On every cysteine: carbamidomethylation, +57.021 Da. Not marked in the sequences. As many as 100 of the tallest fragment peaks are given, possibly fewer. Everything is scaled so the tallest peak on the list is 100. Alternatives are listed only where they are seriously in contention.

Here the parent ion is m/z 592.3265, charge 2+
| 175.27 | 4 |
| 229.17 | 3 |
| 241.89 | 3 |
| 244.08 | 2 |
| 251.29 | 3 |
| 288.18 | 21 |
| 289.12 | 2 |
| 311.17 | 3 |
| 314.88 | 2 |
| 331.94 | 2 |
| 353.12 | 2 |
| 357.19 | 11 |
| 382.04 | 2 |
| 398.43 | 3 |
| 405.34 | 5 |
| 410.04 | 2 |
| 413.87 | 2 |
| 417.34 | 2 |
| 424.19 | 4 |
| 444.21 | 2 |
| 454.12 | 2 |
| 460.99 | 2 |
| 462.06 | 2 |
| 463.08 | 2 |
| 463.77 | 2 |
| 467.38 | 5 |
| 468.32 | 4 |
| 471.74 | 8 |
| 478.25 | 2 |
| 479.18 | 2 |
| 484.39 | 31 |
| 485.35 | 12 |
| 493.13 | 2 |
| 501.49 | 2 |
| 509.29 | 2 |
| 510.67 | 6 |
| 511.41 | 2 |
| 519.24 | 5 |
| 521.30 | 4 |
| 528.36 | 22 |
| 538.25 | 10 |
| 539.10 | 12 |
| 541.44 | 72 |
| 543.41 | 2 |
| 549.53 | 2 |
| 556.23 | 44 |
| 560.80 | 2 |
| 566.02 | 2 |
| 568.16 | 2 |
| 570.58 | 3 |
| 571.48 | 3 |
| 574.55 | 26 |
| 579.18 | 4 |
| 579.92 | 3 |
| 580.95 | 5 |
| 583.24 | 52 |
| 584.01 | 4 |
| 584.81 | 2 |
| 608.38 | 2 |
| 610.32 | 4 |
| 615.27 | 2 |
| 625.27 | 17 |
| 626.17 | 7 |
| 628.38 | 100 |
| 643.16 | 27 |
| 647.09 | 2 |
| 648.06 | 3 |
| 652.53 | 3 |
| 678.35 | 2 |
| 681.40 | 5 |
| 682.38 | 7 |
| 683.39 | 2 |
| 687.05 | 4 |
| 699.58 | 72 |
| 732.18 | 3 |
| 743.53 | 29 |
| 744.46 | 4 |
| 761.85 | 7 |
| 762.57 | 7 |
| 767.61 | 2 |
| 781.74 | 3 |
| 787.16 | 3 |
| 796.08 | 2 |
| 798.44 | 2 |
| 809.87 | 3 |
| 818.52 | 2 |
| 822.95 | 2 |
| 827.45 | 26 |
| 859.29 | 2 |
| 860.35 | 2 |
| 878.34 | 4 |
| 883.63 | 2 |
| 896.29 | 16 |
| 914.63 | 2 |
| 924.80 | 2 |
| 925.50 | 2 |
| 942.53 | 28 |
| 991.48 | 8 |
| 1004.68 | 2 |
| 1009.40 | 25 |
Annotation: y1 +R 175.27, y2 +L 288.18, y4 +PV 484.39, y5 +G 541.44, y6 +S 628.38, y7 +A 699.58, y8 +Q 827.45, y9 +D 942.53, y9++ 471.74, b4 357.19, b6 +QA 556.23, b7 +S 643.16, b10 +GPV 896.29, b11 +L 1009.40, y6-H2O 610.32, y7-H2O 681.40, b6-H2O 538.25, b6-NH3 539.10, b7-H2O 625.27, b10-H2O 878.34, b11-H2O 991.48, y10++ or a6 528.36, prec-H2O++ 583.24
Peptide call: GALDQASGPVLR
How sure: very strong, 99%
Chemical formula: C50H86N16O17; Monoisotopic mass: 1182.6357 Da; Backbone bonds with an ion: 8 of 11; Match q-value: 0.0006; Protein match: Mitochondrial glycoprotein family protein-like (Os01g0771100, A0A8J8XI86); Protein positions: 71-82; Measured neutral mass: 1182.638 Da

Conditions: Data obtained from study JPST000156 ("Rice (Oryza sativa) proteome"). Origin (species): Oryza sativa. The sample: material: undifferentiated cultured cells; extract: tryptic digest; fraction: IEF fraction 4. Proteins were digested with trypsin. Spectrometer: LTQ Orbitrap. Fragment masses are of low resolution, good to about 0.5 m/z.